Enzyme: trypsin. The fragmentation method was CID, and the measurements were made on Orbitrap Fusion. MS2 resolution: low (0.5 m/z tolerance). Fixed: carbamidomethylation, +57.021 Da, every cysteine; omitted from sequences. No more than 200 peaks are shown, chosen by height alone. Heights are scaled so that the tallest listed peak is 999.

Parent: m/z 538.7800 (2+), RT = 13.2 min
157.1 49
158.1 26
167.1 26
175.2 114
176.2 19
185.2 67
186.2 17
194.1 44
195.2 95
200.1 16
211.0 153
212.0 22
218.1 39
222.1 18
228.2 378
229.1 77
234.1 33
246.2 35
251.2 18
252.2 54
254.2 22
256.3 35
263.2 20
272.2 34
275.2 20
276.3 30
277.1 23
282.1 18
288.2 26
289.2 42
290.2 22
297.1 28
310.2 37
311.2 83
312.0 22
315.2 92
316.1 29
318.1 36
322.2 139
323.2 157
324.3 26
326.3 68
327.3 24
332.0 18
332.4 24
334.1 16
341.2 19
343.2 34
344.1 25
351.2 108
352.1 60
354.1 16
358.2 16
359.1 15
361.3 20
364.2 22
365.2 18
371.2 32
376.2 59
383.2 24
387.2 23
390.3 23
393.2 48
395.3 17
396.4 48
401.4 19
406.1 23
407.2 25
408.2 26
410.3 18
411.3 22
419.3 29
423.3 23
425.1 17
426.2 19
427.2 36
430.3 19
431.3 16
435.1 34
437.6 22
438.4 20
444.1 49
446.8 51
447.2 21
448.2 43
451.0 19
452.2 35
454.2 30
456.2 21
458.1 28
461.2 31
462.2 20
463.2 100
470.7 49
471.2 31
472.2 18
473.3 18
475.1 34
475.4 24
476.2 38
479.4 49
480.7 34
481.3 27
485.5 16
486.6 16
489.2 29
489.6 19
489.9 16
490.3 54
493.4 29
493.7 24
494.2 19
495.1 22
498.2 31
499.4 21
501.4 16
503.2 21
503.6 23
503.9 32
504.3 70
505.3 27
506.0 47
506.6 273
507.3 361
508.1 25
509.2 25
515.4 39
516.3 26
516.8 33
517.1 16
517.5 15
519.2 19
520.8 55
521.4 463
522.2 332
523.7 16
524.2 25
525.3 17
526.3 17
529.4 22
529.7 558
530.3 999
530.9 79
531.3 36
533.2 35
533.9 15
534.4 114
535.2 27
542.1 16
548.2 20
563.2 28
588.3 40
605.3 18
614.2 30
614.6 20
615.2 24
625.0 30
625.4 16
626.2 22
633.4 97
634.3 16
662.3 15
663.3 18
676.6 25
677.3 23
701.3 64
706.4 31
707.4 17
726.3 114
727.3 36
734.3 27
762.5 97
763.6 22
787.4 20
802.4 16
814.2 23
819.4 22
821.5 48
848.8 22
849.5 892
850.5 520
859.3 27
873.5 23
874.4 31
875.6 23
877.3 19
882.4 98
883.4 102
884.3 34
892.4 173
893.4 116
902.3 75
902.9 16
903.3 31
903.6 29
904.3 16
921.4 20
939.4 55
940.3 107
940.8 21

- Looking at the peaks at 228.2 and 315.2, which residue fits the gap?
  The gap equals 87.0 and corresponds to serine (S), which has a residue mass of 87.0.

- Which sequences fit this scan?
  VQSEVASSAAK (confident)

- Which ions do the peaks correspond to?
  b2-NH3 (211.0) | y2 (218.1) | b2 (228.2) | y3 (289.2) | b3 (315.2) | y4 (376.2) | b4-NH3 (427.2) | y5 (463.2) | precursor-H2O²⁺ (529.7) | y6 (534.4) | y6 iso1 (535.2) | y7 (633.4) | y7 iso1 (634.3) | y8 (762.5) | y8 iso1 (763.6) | y9 (849.5) | y9 iso1 (850.5)

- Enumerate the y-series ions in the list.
  y2, y3, y4, y5, y6, y7, y8 and y9.

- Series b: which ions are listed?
  b2 and b3.